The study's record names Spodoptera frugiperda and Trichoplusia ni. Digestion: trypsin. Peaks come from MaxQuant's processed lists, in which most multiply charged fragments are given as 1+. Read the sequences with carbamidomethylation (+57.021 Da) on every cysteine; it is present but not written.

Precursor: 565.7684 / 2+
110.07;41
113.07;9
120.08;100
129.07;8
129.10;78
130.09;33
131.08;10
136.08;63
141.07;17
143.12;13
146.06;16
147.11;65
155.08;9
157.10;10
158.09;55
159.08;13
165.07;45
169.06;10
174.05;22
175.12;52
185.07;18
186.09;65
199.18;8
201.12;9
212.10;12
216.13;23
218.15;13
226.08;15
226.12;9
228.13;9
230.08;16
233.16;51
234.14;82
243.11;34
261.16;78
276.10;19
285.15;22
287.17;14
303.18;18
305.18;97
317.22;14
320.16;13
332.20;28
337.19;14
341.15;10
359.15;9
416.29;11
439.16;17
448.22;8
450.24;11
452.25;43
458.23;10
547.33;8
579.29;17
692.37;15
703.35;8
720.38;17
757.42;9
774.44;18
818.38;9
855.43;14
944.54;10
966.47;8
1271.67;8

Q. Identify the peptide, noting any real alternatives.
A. M(+15.99)QYLNQW(+3.99)K
P(correct): 0.90

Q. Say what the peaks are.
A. 147.11 -> y(1) | 337.19 -> y(2) | 579.29 -> y(4) | 692.37 -> y(5) | 855.43 -> y(6) | 276.10 -> b(2) | 439.16 -> b(3) | 129.10 -> y(1)-H2O | 130.09 -> y(1)-NH3 | 320.16 -> y(2)-NH3 | 448.22 -> y(3)-NH3 | 966.47 -> y(7)-NH3 | 212.10 -> b(2)-CH4SO | 136.08 -> Imm-Y